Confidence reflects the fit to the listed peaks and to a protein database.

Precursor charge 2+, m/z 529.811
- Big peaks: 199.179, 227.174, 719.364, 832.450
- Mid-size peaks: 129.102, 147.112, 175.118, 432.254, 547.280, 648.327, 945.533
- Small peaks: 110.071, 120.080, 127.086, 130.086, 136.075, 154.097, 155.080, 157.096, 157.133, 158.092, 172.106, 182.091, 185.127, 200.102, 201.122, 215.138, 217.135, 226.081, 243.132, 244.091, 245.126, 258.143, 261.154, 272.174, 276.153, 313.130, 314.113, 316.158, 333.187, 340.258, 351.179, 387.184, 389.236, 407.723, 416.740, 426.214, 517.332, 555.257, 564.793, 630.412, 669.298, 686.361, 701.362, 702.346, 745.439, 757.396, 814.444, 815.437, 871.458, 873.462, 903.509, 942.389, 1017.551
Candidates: {"ILIATDVASR": "tentative, 50%", "ILLATDVASR": "tentative, 50%"}
Neutral mass: 1057.607 Da
Assignments under the best match: y1 (175.12), y3 (333.19), y4 (432.25), y5 (547.28), y6 (648.33), y7 (719.36), y8 (832.45), y9 (945.53), b2 (227.17), b3 (340.26), y1-NH3 (158.09), y2-NH3 (245.13), y3-NH3 (316.16), y7-H2O++ (351.18), y8-H2O (814.44), y8-H2O++ (407.72), a2 (199.18), int IA-CO (157.13), int IA (185.13), int VAS (258.14), int ATDV (387.18)

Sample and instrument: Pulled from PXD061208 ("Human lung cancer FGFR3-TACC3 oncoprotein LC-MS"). Species sampled: Homo sapiens. Sample details: strain: A549; material: cell lysate immunoprecipitate; extract: anti-FLAG immunoprecipitation. Proteins were digested with trypsin. Fragmentation: HCD; instrument: Orbitrap Exploris 480.